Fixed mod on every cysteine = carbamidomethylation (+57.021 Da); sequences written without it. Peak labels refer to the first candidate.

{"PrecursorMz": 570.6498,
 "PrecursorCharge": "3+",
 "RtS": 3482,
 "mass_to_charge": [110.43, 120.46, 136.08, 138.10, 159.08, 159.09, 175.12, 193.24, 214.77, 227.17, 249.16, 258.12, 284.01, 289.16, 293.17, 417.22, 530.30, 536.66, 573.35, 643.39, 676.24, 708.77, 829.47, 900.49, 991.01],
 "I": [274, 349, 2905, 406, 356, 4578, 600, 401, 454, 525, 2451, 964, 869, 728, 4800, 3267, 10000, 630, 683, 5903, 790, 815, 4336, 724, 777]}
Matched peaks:
- y1, 175.12
- y2, 289.16
- y3, 417.22
- y4, 530.30
- y5, 643.39
- y6, 829.47
- y7, 900.49
- a2, 249.16
- internal-LL, 227.17
- internal-AW, 258.12
- immonium Y, 136.08
- immonium W, 159.09
Possible peptides:
#1 LYYTLGVAWLLQNR 0.99
Modifications: none; Formula: C82H124N20O20; Precursor mass error: -1.5 ppm; Source protein: Tetratricopeptide repeat protein 23-like (TTC23L, Q6PF05); Observed mass: 1708.928 Da; Order not fixed by the main ion series: L1-V7

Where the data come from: Organism of origin: Homo sapiens. The proteins had been digested by trypsin. Peptide fragmentation: HCD.